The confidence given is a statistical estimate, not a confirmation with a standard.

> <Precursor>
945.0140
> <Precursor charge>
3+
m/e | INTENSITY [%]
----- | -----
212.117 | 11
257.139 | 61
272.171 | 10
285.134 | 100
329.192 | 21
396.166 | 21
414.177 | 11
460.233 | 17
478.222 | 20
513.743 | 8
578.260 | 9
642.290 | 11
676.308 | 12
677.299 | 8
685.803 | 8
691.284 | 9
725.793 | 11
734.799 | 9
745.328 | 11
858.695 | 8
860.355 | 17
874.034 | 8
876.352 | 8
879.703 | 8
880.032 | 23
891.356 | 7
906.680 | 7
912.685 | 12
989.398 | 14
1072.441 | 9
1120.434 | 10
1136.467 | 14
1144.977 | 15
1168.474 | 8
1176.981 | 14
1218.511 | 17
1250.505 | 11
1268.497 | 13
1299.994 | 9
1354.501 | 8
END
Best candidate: HFESTGRAS(ph)AEGASM(ox)MEDS(ph)SEMGPR (30%); or HFES(ph)TGRASAEGASM(ox)MEDS(ph)SEMGPR (30%); or HFESTGRAS(ph)AEGASMM(ox)EDS(ph)SEMGPR (25%); or HFEST(ph)GRASAEGASM(ox)MEDS(ph)SEMGPR (5%)
The peaks do not settle the modification site.
What each peak is, assuming the first:
ion	m/z
a2	257.139
y2	272.171
b2	285.134
y3	329.192
b3-H2O	396.166
b3	414.177
y4	460.233
b9-H3PO4^2	478.222
b10-H3PO4^2	513.743
b11-H3PO4^2	578.260
b13-H3PO4^2	642.290
y6	676.308
b14-H3PO4^2	685.803
b13^2	691.284
b14-H2O^2	725.793
b14^2	734.799
y7-H3PO4	745.328
y8-H3PO4	860.355
y9-H3PO4	989.398
y10-H3PO4	1120.434
y12-H3PO4	1354.501

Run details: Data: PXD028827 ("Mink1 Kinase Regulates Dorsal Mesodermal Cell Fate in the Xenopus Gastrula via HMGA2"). The sample under study is from Xenopus tropicalis. Sample details: material: whole embryo lysate, soluble fraction; genotype: mink1 crispant; treatment: Cas9 with mink1 sgRNA injection; time: stage 12. The spectra were recorded on LTQ Orbitrap Elite.